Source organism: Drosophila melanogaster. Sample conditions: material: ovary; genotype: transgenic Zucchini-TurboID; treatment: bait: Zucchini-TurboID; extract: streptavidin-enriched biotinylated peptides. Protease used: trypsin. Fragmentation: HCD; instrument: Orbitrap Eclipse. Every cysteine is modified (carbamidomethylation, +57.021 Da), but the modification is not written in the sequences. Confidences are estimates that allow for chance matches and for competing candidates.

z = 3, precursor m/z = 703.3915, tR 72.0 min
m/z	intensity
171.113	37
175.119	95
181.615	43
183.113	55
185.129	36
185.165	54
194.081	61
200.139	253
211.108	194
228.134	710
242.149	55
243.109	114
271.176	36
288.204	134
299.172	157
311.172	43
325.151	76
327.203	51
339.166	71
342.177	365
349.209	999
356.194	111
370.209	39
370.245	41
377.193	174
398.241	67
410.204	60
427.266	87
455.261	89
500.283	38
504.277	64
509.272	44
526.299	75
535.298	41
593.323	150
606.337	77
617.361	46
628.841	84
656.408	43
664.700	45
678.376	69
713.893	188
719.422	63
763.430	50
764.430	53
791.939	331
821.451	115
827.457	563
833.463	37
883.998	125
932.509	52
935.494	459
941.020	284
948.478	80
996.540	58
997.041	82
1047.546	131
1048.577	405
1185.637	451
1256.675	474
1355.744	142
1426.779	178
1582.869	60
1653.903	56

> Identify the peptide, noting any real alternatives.
VQNIAGVAVAHINGFISELR
Confidence in the match: 99%

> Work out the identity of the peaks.
171.113 → internal VA
175.119 → y1
185.129 → internal IA
200.139 → a2
211.108 → b2-NH3
228.134 → b2
242.149 → internal IAG
243.109 → internal QN
271.176 → y2-NH3
288.204 → y2
299.172 → internal NIA
325.151 → b3-NH3
327.203 → internal GVAV
342.177 → b3
356.194 → internal QNI
427.266 → a4
455.261 → b4
504.277 → y4
509.272 → b5-NH3
526.299 → b5
593.323 → y10^2+
617.361 → y5
628.841 → y11^2+
678.376 → y12^2+
713.893 → y13^2+
763.430 → y14^2+
764.430 → y6
791.939 → y15^2+
821.451 → y7
827.457 → y16^2+
883.998 → y17^2+
932.509 → y18-NH3^2+
935.494 → y8
941.020 → y18^2+
996.540 → y19-NH3^2+
997.041 → y19-NH3^2+ 13C
1048.577 → y9
1185.637 → y10
1256.675 → y11
1355.744 → y12
1426.779 → y13
1582.869 → y15
1653.903 → y16

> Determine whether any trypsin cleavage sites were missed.
It has none.

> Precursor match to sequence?
Calc. m/z 703.3919, error -0.5 ppm.